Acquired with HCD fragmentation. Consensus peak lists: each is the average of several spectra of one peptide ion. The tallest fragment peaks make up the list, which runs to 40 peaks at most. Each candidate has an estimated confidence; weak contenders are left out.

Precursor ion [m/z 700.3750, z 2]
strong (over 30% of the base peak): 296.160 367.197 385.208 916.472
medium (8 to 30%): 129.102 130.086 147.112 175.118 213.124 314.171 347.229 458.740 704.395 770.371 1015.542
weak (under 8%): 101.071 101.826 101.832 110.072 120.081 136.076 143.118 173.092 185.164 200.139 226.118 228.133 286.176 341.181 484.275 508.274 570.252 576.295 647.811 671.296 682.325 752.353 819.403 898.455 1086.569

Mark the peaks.
ion	m/z
y1	147.112
y3	347.229
y5	576.295
y6	704.395
y8	916.472
y8^2	458.740
y9	1015.542
y9^2	508.274
y10	1086.569
b2	213.124
b3	314.171
b4	385.208
b5	484.275
y1-H2O	129.102
y1-NH3	130.086
y8-H2O	898.455
b3-H2O	296.160
b4-H2O	367.197
a3	286.176
internal AT	173.092
internal PDK	341.181
internal PDKND	570.252
internal PDKNDT	671.296

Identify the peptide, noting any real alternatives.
{"(fo)-IATAVPDKNDTVK": 0.99}

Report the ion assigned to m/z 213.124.
The peak at m/z 213.124 is b2: the first 2 residues (IA), charge 1+.

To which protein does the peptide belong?
Thiosulfate sulfurtransferase PspE (pspE, P23857), residues 52 to 64.

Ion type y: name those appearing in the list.
y1, y3, y5, y6, y8, y9 and y10.